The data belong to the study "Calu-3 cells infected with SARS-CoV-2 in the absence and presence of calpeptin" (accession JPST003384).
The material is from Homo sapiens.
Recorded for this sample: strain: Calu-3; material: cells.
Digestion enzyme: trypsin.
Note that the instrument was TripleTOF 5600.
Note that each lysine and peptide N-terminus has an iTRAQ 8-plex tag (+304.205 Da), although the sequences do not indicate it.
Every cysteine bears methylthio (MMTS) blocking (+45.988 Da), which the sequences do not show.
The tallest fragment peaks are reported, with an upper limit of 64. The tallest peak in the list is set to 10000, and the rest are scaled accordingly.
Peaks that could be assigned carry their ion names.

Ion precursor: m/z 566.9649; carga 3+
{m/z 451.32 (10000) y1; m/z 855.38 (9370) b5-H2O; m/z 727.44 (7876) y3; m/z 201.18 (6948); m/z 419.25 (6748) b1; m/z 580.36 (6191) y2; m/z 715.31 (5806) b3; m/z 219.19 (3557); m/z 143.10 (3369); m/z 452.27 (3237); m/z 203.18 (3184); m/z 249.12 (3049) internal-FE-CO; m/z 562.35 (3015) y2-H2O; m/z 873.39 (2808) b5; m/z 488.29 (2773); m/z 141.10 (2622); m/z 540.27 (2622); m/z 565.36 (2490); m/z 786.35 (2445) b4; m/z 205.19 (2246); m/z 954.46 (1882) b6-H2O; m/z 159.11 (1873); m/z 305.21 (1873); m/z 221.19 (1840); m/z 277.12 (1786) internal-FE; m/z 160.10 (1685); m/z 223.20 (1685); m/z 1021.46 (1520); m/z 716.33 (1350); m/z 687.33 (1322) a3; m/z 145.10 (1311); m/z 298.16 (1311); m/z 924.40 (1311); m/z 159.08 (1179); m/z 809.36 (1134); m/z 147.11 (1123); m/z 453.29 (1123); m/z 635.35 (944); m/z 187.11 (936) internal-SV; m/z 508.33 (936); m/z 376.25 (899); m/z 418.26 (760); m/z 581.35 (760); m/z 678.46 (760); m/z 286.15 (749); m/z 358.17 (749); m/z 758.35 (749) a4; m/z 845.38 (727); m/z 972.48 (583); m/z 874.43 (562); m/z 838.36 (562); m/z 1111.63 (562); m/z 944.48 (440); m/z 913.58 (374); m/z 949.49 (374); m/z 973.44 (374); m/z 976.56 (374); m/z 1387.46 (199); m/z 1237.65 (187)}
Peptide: NCFASVFEK
Posterior probability: 99%
Modifications: only the fixed ones | Formula: C62[13C]14H119N17[15N]2O20S2 | Monoisotopic mass: 1697.8731 Da | Mass error: -0.1 ppm | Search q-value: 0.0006 | From protein: Actin-related protein 2/3 complex subunit 2 (ARPC2, O15144) | Protein positions: 119-127 | Neutral mass: 1697.873 Da | Residues whose order the peaks leave open: C2-F3